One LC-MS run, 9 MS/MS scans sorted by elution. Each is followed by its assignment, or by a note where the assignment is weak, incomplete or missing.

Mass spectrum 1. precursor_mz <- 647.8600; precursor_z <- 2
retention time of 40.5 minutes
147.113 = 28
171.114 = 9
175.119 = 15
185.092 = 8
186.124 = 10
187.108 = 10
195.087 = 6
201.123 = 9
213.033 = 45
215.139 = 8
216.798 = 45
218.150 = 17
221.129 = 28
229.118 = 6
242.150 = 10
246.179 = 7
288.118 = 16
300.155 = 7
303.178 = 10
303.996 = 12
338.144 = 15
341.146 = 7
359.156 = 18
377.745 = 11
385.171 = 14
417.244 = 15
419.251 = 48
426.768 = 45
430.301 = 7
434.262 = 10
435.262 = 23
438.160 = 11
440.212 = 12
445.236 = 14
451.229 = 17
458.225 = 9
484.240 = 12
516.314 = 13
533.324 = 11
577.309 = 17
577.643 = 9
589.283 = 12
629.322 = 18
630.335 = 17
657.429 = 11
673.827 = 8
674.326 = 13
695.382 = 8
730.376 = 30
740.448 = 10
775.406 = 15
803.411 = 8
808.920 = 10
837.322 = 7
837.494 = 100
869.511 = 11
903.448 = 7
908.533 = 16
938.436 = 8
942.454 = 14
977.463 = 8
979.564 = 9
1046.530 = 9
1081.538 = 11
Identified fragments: 837.494 [y8] | 419.251 [y8++] | 359.156 [SEAA internal] | 908.533 [y9] | 288.118 [SEA internal] | 175.119 [y1] | 440.212 [b5-H2O] | 187.108 [b2] | 740.448 [y7] | 458.225 [b5] | 979.564 [y10]
Candidate peptides:
1. VSEAAPPGQLVAR: firm
Theoretical neutral mass: 1293.7041 Da | Bonds covered: 6 of 12

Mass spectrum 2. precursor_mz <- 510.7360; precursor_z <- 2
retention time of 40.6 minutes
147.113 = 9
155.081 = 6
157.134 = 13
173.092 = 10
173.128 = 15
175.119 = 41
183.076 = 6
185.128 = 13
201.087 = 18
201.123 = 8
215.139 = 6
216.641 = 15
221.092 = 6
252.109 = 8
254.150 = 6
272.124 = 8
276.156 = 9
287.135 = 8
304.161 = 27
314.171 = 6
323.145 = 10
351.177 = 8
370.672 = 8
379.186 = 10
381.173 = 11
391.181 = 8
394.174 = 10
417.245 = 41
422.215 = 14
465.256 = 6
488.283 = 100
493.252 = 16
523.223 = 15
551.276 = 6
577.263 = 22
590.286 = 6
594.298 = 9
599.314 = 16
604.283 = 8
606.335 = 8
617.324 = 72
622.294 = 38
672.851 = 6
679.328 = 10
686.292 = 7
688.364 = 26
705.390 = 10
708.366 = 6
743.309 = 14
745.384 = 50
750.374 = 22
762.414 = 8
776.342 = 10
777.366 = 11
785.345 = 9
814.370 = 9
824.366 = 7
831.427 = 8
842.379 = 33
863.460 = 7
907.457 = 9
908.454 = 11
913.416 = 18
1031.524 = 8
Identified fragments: 577.263 [y4] | 777.366 [y6] | 147.113 [y1] | 276.156 [y2] | 391.181 [y3]
Candidate peptides:
1. ENSIWDEK: good
Theoretical neutral mass: 1019.4560 Da | Bonds covered: 5 of 7
Apparently also in the isolation window: VGGHAAEYGAEALER/3 at m/z 510.58, with 175.119 [y1] | 304.161 [y2] | 351.177 [b4] | 417.245 [y3] | 422.215 [b5] | 488.283 [y4] | 493.252 [b6] | 617.324 [y5] | 622.294 [b7] | 688.364 [y6] | 745.384 [y7] | 842.379 [b9] | 913.416 [b10]

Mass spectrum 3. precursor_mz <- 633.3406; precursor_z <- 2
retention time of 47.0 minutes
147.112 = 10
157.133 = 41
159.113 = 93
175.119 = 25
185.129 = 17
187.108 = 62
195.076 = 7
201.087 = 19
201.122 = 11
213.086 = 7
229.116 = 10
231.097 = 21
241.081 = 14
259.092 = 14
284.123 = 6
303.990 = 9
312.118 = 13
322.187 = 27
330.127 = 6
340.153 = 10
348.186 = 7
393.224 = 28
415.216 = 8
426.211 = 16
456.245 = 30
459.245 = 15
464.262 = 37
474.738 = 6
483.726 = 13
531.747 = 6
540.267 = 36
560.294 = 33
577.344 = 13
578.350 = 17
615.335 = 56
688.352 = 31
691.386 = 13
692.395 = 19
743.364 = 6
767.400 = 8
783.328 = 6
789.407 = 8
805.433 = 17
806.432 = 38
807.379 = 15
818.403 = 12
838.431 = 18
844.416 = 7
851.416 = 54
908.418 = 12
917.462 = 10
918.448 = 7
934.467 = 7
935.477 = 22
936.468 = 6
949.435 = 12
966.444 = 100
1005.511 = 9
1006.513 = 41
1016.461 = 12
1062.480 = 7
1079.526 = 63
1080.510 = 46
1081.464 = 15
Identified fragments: 838.431 [y7] | 201.122 [b2] | 147.112 [y1] | 767.400 [y6] | 474.738 [y8-H2O++]
Candidate peptides:
1. ISVQAYETQVK: good
Theoretical neutral mass: 1264.6663 Da | Bonds covered: 4 of 10
Apparently also in the isolation window: EEAENNLAAFR/2 at m/z 632.30, with 175.119 [y1] | 259.092 [b2] | 322.187 [y2] | 330.127 [b3] | 393.224 [y3] | 464.262 [y4] | 577.344 [y5] | 691.386 [y6] | 805.433 [y7] | 1005.511 [y9]

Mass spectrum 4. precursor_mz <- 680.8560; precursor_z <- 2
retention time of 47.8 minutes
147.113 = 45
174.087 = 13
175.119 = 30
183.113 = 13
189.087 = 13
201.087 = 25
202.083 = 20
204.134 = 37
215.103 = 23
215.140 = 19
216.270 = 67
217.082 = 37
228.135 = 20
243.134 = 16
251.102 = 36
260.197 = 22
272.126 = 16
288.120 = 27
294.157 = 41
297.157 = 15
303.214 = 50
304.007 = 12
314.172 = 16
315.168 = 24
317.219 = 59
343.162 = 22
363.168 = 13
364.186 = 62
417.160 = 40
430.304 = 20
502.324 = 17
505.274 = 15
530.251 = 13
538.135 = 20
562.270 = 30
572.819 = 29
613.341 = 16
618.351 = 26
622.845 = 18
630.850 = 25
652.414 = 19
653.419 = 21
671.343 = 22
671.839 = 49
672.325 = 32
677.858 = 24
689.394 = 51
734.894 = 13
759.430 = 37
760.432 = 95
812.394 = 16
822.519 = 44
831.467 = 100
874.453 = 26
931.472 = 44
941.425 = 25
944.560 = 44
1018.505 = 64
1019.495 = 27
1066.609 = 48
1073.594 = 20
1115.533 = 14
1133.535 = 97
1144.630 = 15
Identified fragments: 831.467 [y8] | 760.432 [y7] | 689.394 [y6] | 303.214 [y2] | 944.560 [y9] | 417.160 [b4] | 217.082 [b2] | 672.325 [b7] | 175.119 [y1] | 572.819 [y11++] | 288.120 [b3] | 618.351 [y5] | 1073.594 [y10] | 314.172 [AEL internal] | 505.274 [y4] | 1144.630 [y11] | 189.087 [a2] | 530.251 [b5]
Candidate peptides:
1. SEAELAAALSDKR: firm
Theoretical neutral mass: 1359.6994 Da | Bonds covered: 10 of 12

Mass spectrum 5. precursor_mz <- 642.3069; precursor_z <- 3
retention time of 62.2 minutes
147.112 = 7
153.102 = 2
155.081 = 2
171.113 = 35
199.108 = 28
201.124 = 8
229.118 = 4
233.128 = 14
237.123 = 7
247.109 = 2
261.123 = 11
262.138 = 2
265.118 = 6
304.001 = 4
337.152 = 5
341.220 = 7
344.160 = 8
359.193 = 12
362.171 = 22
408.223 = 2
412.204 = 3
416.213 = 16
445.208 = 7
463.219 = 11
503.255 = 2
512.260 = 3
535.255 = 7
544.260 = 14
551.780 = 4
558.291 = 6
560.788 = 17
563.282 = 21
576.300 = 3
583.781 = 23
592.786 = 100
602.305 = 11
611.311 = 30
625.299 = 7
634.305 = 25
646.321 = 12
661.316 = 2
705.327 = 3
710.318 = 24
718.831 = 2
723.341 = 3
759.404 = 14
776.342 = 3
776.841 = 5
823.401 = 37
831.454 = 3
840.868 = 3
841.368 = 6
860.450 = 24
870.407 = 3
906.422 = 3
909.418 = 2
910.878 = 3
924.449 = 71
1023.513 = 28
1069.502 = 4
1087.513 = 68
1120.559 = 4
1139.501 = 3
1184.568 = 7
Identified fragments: 201.124 [a2] | 147.112 [y1] | 229.118 [b2] | 408.223 [y3]
Candidate peptides:
1. DILNSSTAFEQSHSFNK: tentative

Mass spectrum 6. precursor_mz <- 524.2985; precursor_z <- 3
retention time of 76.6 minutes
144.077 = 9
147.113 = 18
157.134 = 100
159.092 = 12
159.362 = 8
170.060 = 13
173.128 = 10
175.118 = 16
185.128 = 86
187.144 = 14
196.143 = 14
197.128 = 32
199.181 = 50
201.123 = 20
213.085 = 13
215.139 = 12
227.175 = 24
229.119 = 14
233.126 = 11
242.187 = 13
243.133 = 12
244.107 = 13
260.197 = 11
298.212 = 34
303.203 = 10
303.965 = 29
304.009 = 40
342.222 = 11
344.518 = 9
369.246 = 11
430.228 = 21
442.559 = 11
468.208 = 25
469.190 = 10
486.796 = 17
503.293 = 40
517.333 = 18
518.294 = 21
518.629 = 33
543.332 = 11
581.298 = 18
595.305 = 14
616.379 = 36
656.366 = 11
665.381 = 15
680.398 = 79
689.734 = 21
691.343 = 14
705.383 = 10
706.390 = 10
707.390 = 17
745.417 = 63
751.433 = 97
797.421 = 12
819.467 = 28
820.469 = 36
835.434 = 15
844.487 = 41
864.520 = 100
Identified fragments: 745.417 [y6] | 844.487 [y7] | 503.293 [y4] | 616.379 [y5] | 518.629 [p-NH3+++] | 468.208 [b4-H2O] | 518.294 [p-H2O+++] | 581.298 [b5-H2O] | 486.796 [y8++] | 175.118 [y1] | 665.381 [y11++] | 543.332 [y9++] | 656.366 [y11-H2O++] | 469.190 [b4-NH3]
Candidate peptides:
1. QLEDLKVELSQLR: firm
Theoretical neutral mass: 1569.8726 Da | Bonds covered: 8 of 12

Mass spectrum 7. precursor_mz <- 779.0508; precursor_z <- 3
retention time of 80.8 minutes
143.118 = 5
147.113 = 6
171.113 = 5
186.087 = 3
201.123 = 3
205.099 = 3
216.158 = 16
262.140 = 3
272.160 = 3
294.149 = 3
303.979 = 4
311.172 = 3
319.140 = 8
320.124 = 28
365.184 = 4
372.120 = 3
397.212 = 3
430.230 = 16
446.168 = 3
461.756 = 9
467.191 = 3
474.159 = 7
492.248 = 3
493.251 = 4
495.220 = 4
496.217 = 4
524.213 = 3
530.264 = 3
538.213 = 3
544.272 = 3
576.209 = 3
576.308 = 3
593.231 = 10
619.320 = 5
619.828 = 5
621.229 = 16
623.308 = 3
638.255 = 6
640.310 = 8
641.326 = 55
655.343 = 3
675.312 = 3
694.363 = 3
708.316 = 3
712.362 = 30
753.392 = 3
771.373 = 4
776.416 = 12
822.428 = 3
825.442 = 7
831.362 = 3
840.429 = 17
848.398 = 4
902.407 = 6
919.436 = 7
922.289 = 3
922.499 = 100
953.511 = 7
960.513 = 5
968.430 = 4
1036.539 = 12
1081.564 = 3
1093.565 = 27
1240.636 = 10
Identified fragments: 840.429 [y7] | 640.310 [y5] | 953.511 [y8] | 147.113 [y1] | 143.118 [a2] | 171.113 [b2] | 365.184 [y3] | 493.251 [y4] | 968.430 [b9] | 294.149 [y2] | 753.392 [y6] | 708.316 [b7] | 492.248 [b5] | 822.428 [y7-H2O] | 272.160 [b3] | 311.172 [b4-H2O] | 1081.564 [y9]
Candidate peptides:
1. AVTGYTDPYTGQQISLFQAM[+15.9949]K: good
Theoretical neutral mass: 2334.1202 Da | Bonds covered: 14 of 20

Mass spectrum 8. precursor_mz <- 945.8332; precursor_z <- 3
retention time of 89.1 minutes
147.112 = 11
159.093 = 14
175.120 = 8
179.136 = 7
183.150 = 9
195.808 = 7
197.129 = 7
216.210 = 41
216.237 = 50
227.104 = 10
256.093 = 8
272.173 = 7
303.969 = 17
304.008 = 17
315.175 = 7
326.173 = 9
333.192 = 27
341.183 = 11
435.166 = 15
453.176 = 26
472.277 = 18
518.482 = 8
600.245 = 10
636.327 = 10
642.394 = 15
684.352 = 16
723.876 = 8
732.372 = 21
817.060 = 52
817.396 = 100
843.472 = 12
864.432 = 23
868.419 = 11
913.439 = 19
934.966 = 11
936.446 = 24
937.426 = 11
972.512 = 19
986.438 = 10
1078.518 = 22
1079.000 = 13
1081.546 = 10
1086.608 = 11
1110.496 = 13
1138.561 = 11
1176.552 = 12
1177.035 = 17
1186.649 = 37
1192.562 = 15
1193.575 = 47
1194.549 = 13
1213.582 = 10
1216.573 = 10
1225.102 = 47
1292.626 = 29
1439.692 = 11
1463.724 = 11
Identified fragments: 1186.649 [y10] | 333.192 [y2] | 732.372 [b14++] | 972.512 [y8] | 684.352 [b6] | 642.394 [y5] | 159.093 [immonium W] | 843.472 [y7] | 1463.724 [b14] | 147.112 [y1] | 1138.561 [b11] | 1081.546 [b10]
Candidate peptides:
1. KPELSEPVSNGPVESVTLENSPLVWK: good
Theoretical neutral mass: 2834.4702 Da | Bonds covered: 10 of 25

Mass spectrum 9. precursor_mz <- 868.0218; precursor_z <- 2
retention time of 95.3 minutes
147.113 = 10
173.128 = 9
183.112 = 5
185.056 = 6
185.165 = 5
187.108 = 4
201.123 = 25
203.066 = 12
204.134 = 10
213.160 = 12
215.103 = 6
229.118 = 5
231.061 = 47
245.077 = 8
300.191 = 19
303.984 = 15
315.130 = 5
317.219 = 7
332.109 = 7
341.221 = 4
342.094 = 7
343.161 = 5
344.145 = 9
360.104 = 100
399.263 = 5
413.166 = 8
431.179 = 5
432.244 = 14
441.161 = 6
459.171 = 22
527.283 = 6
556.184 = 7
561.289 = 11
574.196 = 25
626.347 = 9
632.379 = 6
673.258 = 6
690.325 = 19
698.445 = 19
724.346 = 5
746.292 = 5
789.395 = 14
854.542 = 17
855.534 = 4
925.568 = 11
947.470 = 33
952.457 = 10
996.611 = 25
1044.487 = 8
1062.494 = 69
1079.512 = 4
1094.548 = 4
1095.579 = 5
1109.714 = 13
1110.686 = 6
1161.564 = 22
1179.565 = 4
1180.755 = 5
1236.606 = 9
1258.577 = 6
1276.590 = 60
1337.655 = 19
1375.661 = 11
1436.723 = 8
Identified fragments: 996.611 [y10] | 698.445 [y6] | 854.542 [y8] | 1109.714 [y11] | 213.160 [b2] | 925.568 [y9] | 147.113 [y1] | 626.347 [b6] | 185.165 [a2]
Candidate peptides:
1. IVVDQAIAAGVPVEIIK: good
Theoretical neutral mass: 1734.0291 Da | Bonds covered: 7 of 16

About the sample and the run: The specimen is from Bos taurus. Sample details: material: testes parenchyma. Proteins were cut into peptides with trypsin. These are HCD spectra acquired on Q Exactive.